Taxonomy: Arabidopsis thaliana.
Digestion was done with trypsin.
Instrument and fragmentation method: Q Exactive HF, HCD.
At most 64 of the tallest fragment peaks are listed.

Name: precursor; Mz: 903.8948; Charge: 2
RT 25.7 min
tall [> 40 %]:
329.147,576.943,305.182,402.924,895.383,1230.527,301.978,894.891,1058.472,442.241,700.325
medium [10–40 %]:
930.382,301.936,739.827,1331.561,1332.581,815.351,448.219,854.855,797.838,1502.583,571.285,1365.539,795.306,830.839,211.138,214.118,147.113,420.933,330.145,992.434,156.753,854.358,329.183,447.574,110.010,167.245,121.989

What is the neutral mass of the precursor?
By the relation M = (m/z − 1.00728) × 2, M is 1805.775 Da.

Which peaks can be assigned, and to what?
y1 +K (147.11); y3 +SA (305.18); y4 +H (442.24); y5 +E (571.29); y6 +E (700.33); y7 +D (815.35); y8 +D (930.38); y9 +K (1058.47); y11 +GD (1230.53); y12 +T (1331.56); y13 2+ +F (739.83); y15 2+ +ND (854.36); b2 +VN (214.12); b3 +D (329.15); b9 (992.43); b12 +DEE (1365.54); b13 +H (1502.58); b14 2+ +S (795.31); b15 2+ +A (830.84); p-H2O 2+ (894.89); p-NH3 2+ (895.38); y15 2+ M+1 (854.86)

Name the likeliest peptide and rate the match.
VNDFTGDKDDEEHSAK (0.99)

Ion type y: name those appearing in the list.
y1, y3, y4, y5, y6, y7, y8, y9, y11, y12, y13 and y15.

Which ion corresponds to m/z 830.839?
The ion b15 2+ accounts for m/z 830.839: the first 15 residues (VNDFTGDKDDEEHSA), charge 2+.

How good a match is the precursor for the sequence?
The m/z should be 903.8925 in theory, so the error is +2.6 ppm.

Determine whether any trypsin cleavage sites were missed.
Cleavage did not occur after K8; the total is 1.